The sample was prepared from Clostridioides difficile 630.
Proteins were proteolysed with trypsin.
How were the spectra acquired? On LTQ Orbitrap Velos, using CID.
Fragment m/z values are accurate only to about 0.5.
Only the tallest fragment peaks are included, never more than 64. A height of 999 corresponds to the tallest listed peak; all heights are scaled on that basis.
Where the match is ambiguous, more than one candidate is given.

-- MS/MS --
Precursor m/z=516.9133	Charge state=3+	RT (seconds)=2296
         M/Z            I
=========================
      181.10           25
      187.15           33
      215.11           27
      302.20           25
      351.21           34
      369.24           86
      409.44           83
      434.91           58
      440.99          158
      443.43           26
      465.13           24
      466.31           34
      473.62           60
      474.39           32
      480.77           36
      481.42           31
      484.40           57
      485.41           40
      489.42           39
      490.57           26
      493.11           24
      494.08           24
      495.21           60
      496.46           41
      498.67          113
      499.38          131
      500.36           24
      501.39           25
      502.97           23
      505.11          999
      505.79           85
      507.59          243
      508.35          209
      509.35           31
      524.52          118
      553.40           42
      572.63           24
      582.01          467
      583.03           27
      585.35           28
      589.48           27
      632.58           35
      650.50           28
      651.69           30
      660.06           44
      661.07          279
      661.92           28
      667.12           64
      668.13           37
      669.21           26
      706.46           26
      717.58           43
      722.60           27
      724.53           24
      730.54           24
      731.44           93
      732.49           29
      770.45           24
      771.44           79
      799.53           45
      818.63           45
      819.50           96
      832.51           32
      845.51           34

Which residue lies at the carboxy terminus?
Arginine (R).

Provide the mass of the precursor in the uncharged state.
The neutral mass is 1547.718 Da, from (m/z − 1.00728) × 3.

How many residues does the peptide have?
It contains 14 residues.

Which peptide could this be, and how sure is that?
EVGTDTESFHSALR
How sure: 99%

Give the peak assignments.
mz,ion
369.24,b4-H2O
409.44,y7²⁺
440.99,y12³⁺
524.52,y9²⁺
582.01,y10²⁺
661.07,y12²⁺
730.54,y6
819.50,b8

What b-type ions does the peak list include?
b8.

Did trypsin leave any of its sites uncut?
No, none.